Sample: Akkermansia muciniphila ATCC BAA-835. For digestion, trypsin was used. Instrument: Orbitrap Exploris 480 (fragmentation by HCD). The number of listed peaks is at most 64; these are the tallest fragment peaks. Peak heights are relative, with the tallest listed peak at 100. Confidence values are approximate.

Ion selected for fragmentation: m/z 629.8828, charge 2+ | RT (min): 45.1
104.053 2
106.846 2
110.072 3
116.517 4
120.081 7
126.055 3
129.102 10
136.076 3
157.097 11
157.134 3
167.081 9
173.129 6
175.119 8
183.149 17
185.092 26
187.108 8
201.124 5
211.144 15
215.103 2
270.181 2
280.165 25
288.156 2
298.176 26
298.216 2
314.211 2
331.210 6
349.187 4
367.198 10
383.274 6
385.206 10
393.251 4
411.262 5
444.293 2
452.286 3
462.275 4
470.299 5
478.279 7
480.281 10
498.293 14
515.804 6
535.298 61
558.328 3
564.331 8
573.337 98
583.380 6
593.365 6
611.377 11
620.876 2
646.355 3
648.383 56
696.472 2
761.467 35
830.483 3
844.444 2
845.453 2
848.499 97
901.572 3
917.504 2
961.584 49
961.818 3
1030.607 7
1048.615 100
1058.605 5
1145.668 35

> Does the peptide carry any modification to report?
No, none to report.

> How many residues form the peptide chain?
It contains 12 residues.

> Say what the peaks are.
imm. F = 120.08 | GV-28 internal = 129.10 | GV internal = 157.10 | PS-18 internal = 167.08 | SL-28 internal = 173.13 | y1 = 175.12 | a2 = 183.15 | PS internal = 185.09 | SL internal = 201.12 | b2 = 211.14 | a3 = 270.18 | b3-18 = 280.17 | SLS internal = 288.16 | b3 = 298.18 | y3 = 331.21 | PSLS internal = 385.21 | b4-18 = 393.25 | b4 = 411.26 | a5 = 470.30 | y4 = 478.28 | b5-18 = 480.28 | b5 = 498.29 | y10-18^2 = 515.80 | y5 = 535.30 | y11-18^2 = 564.33 | y11^2 = 573.34 | a6 = 583.38 | b6-18 = 593.37 | b6 = 611.38 | prec-18^2 = 620.88 | y6 = 648.38 | y7 = 761.47 | y8-18 = 830.48 | y8 = 848.50 | y9 = 961.58 | y10-18 = 1030.61 | y10 = 1048.62 | y11 = 1145.67

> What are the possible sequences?
1. IPSLSLLGFGVR - high

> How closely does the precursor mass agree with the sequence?
The theoretical m/z is 629.8795, which gives an error of +5.2 ppm.

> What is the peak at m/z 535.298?
The peak at m/z 535.298 is the ion y5, which here means the last 5 residues (GFGVR), charge 1+.